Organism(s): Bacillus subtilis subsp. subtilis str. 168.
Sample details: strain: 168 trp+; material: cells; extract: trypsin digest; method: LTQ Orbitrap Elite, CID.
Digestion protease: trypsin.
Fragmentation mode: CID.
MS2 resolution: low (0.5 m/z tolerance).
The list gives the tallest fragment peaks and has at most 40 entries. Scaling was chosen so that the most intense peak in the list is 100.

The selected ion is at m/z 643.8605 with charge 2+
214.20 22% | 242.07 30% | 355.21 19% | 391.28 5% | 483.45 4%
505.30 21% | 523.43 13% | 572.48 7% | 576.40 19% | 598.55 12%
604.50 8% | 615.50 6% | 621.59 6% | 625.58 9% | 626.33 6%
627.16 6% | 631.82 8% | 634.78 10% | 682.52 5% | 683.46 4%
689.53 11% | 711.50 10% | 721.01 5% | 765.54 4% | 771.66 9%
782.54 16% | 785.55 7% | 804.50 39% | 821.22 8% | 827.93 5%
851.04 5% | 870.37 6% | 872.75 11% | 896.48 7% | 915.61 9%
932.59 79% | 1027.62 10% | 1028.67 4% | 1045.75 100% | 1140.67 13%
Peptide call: (+57.02)-ALIQDIANMLK
Posterior probability: 65%
Competing matches: something unlisted (confidence 35%)
Precursor neutral mass: 1285.706 Da
Peaks accounted for: {"391.28": "y3", "505.30": "y4", "576.40": "y5", "689.53": "y6", "804.50": "y7", "932.59": "y8", "1045.75": "y9", "523.43": "y9++", "355.21": "b3", "483.45": "b4", "598.55": "b5", "711.50": "b6", "782.54": "b7", "896.48": "b8", "1027.62": "b9", "1140.67": "b10", "915.61": "y8-NH3", "765.54": "b7-NH3", "214.20": "a2", "634.78": "p-H2O++"}